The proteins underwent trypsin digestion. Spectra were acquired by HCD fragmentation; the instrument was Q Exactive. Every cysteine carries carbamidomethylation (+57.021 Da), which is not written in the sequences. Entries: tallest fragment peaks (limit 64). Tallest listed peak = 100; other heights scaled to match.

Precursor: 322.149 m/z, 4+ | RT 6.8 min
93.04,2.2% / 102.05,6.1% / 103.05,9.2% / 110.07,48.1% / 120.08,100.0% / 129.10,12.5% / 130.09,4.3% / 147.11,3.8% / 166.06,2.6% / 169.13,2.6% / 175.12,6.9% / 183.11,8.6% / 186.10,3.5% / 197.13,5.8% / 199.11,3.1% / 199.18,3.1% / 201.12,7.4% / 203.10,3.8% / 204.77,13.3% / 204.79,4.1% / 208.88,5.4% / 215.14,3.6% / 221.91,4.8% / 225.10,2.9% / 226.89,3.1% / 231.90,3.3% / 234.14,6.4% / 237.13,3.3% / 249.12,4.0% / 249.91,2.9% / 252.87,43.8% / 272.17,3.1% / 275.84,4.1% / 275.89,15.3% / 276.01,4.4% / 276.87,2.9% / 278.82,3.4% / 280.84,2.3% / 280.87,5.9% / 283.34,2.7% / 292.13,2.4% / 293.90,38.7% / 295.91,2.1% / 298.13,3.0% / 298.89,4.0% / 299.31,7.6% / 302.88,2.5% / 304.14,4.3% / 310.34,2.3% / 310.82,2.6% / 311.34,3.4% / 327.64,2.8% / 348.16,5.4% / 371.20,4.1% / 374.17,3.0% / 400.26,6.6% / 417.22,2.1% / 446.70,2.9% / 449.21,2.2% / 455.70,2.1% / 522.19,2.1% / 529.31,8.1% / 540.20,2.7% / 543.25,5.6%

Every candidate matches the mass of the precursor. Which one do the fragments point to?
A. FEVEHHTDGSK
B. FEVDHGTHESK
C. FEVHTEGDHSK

FEVHTEGDHSK, candidate C. b and y ions that find a matching peak: 4 for A, 4 for B and 7 for C.

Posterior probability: 0.98
Fragment annotation: F immonium (120.08) | H immonium (110.07) | y1-H2O+ (129.10) | y2+ (234.14) | E immonium (102.05) | y5+ (543.25) | y1-NH3+ (130.09) | y8+++ (304.14) | y3+ (371.20) | a2+ (249.12) | y1+ (147.11) | y3++ (186.10) | y8-H2O++ (446.70) | y6-H2O++ (327.64) | y8++ (455.70)